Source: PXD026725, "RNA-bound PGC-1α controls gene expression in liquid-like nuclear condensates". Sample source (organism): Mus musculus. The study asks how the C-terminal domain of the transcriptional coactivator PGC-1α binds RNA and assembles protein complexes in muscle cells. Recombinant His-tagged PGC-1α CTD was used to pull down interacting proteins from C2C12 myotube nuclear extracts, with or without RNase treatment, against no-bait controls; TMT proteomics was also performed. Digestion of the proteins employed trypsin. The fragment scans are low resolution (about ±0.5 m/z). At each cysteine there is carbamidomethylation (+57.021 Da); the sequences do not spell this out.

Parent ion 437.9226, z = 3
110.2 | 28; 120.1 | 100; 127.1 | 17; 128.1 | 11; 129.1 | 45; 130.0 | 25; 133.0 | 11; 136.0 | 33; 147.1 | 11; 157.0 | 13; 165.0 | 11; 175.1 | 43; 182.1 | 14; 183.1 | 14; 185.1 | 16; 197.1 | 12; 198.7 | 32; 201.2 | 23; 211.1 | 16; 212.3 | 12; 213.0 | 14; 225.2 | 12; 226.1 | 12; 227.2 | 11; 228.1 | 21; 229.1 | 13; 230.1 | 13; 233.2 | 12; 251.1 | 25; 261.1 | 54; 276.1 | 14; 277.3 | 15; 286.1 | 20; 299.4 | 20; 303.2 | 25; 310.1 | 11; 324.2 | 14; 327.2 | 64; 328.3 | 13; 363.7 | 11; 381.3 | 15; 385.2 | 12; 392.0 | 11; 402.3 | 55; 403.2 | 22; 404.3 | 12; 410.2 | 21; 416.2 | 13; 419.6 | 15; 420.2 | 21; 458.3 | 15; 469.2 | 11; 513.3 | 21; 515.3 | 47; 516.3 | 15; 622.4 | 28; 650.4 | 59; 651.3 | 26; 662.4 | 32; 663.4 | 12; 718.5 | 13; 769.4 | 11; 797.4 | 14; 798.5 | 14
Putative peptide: ARVPPEFLVQR
ID confidence: 99%
Elemental formula: C60H98N18O15
Monoisotopic mass: 1310.7459 Da
Matched intensity: 44%
Bonds covered: 8 of 10
Taxon: Mus musculus
Measured neutral mass: 1310.746 Da
Peak assignments: 120.1 = F immonium; 327.2 = b3; 650.4 = b6; 402.3 = y3; 261.1 = b5^2+; 515.3 = y4; 175.1 = y1; 662.4 = y5; 651.3 = b6 13C; 303.2 = y2; 228.1 = b2; 286.1 = y2-NH3; 211.1 = b2-NH3; 516.3 = y4 13C; 797.4 = b7; 663.4 = y5 13C; 385.2 = y3-NH3